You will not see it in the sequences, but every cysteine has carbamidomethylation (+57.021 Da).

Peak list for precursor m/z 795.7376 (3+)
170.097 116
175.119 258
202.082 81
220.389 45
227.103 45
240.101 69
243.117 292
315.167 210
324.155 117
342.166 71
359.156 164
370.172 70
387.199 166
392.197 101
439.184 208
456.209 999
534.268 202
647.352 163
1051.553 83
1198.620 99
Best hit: NSLLGMEGANSIFSGFLLFPDR
Conf.: strong
Mods: none
Chemical formula: C108H165N27O32S
Calculated mass: 2384.1835 Da
Precursor mass error: +3.1 ppm
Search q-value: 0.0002
Taxon: Equus caballus
Measured neutral mass: 2384.191 Da
Stretches of unproven order: N1-S2, L4-I12, S14-L17, P20-D21
Fragment assignments: 175.12 (y1), 202.08 (b2), 315.17 (b3), 370.17 (y3-NH3), 387.20 (y3), 534.27 (y4), 647.35 (y5), 1051.55 (y9), 1198.62 (y10)

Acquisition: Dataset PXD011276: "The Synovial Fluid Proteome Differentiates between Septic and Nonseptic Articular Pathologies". This sample is of Equus caballus origin. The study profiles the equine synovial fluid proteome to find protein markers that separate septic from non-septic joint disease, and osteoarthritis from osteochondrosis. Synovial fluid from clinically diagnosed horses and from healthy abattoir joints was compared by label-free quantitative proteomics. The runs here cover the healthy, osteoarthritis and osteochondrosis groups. Sample conditions: material: synovial fluid; health: healthy; collection: post mortem, abattoir; extract: ProteoMiner low-abundance protein enrichment, on-bead tryptic digest. Proteins were subjected to digestion with trypsin. Instrument for these spectra: Q Exactive.